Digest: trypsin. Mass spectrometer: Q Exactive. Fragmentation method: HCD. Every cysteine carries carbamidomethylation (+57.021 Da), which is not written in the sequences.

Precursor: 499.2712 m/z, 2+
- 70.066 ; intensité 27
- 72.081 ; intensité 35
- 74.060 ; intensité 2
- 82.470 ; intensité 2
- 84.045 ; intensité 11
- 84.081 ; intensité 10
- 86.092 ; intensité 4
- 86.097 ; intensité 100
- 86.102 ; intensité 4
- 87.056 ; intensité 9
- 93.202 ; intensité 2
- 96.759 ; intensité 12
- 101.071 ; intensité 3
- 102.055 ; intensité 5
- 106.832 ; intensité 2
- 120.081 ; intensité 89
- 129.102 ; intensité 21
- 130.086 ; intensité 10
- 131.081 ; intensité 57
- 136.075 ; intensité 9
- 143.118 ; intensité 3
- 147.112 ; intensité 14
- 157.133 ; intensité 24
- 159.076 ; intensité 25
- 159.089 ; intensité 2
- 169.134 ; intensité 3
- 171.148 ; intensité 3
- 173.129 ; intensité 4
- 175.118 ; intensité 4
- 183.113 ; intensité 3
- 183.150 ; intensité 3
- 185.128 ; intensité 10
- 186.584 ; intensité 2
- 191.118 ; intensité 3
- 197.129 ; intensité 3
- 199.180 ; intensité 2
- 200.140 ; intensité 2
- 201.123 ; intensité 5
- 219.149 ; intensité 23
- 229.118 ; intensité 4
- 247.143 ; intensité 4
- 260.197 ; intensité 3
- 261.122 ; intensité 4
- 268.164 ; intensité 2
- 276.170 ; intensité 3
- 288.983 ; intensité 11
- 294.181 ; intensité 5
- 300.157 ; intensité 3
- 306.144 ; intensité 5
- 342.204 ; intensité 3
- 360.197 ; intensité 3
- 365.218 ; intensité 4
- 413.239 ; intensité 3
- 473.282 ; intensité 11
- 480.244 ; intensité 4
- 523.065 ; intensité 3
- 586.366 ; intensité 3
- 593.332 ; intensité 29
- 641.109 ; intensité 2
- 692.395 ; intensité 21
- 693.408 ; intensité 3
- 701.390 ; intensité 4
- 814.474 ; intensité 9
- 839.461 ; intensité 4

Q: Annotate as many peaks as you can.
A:
72.081 Imm-V
84.081 Imm-K-NH3
86.097 Imm-L/I
120.081 Imm-F
129.102 y1-H2O
130.086 y1-NH3
131.081 a2
147.112 y1
159.076 b2
201.123 internal LD-CO
219.149 internal FV-CO
229.118 internal LD
247.143 internal FV
276.170 y2-H2O
294.181 y2
300.157 internal LDA
306.144 b3
365.218 y3
480.244 y4
593.332 y5
692.395 y6
839.461 y7

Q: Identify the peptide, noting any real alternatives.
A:
* SAFVLDAFK (secure)

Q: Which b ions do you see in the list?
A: b2 and b3.